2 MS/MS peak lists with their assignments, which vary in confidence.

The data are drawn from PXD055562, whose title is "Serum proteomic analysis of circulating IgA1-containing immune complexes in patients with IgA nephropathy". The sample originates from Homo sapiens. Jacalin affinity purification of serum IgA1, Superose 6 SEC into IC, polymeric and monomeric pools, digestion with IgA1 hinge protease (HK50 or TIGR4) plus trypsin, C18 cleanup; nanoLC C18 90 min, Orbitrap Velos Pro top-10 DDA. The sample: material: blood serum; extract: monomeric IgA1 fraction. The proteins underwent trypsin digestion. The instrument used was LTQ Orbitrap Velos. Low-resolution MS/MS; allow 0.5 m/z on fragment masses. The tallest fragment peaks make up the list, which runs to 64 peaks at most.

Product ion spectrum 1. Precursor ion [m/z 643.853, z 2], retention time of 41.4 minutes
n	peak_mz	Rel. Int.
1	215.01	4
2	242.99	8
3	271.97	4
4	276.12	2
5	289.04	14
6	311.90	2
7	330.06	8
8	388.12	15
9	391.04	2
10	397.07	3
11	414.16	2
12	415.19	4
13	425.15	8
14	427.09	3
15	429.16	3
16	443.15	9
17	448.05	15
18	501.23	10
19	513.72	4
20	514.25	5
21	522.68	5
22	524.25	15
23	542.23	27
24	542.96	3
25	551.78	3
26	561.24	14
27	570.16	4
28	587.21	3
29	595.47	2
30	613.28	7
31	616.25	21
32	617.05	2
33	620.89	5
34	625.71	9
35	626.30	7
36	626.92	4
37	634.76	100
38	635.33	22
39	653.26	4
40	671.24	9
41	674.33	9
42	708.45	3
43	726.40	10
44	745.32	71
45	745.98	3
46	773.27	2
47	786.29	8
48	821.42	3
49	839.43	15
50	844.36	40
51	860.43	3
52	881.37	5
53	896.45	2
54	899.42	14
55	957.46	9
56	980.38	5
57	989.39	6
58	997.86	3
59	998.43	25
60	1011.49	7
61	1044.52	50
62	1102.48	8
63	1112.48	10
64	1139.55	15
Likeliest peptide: EWLLEDLLGAK
Confidence: 0.80
Other candidates: ELWLEDLLGAK (confidence 0.15)
These differ by one swap of neighbours.
Observed mass: 1285.691 Da
Assignments for the leading candidate:
precursor-H2O++	634.76
y7	745.32
b4	542.23
y6	616.25
y10-H2O	1139.55
y4	388.12
b4-H2O	524.25
b7	899.42
a10	1112.48
y5	501.23
b5	671.24
b6	786.29
a4	514.25
b7-H2O	881.37
b5-H2O	653.26
b3	429.16
y6 iso1	617.05

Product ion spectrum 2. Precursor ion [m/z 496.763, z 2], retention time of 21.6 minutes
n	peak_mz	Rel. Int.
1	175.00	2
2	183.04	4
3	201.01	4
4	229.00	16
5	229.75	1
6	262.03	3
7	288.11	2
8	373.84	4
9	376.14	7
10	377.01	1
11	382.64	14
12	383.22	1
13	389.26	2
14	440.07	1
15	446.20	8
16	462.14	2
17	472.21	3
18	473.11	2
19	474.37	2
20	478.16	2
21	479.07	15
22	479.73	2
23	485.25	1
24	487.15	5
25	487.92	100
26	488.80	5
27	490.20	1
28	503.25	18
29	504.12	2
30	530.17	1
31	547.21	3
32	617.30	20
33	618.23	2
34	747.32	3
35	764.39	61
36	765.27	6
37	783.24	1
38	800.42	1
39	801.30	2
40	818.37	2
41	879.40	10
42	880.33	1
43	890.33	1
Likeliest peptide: VEM[+15.9949]LNKSR
Confidence: 0.80
Other candidates: LDGGFAAVSR (confidence 0.10)
The fragments do not clearly separate these candidates.
Observed mass: 991.511 Da
Assignments for the leading candidate:
precursor-H2O++	487.92
y6	764.39
y5	617.30
b2	229.00
y6++	382.64
b3	376.14
y6 iso1	765.27
y4-NH3	487.15
a2	201.01
y2	262.03
y6-NH3	747.32
b7	818.37
y1	175.00
y5 iso1	618.23
b3 iso1	377.01